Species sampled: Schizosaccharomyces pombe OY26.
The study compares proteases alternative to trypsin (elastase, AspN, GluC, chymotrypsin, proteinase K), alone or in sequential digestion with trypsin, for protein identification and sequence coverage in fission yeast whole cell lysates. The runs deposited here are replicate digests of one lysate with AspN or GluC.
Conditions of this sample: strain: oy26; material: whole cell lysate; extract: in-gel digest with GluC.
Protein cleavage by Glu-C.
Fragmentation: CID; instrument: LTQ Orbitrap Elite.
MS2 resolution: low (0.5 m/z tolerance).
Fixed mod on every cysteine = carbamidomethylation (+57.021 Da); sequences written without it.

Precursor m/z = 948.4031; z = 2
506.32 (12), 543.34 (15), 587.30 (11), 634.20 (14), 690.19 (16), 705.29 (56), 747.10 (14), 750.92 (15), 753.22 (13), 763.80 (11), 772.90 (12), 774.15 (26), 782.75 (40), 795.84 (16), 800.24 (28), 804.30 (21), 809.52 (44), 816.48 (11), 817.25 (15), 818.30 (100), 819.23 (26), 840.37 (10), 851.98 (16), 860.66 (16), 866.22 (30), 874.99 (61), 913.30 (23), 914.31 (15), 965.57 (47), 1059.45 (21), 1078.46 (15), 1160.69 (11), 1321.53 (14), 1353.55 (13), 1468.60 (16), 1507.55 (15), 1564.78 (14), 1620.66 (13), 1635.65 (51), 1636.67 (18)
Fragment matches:
m/z 965.57: y8
m/z 1078.46: y9
m/z 1353.55: y11
m/z 1468.60: y12
m/z 543.34: b5
m/z 818.30: b7
m/z 1059.45: b9
m/z 1564.78: b13
m/z 782.75: b13++
m/z 1635.65: b14
m/z 874.99: b15++
m/z 800.24: b7-H2O
m/z 809.52: b14-H2O++
m/z 913.30: b8-H2O or y15++
m/z 819.23: b7 M+1
m/z 1636.67: b14 M+1
Call: ADQLDDCIKTCEDAIE, probability 0.99
Elemental formula: C75H122N20O33S2
Calculated monoisotopic mass: 1894.7925 Da
Precursor error: -0.4 ppm
Bonds covered: 8 of 15
Species: Schizosaccharomyces pombe
Measured neutral mass: 1894.792 Da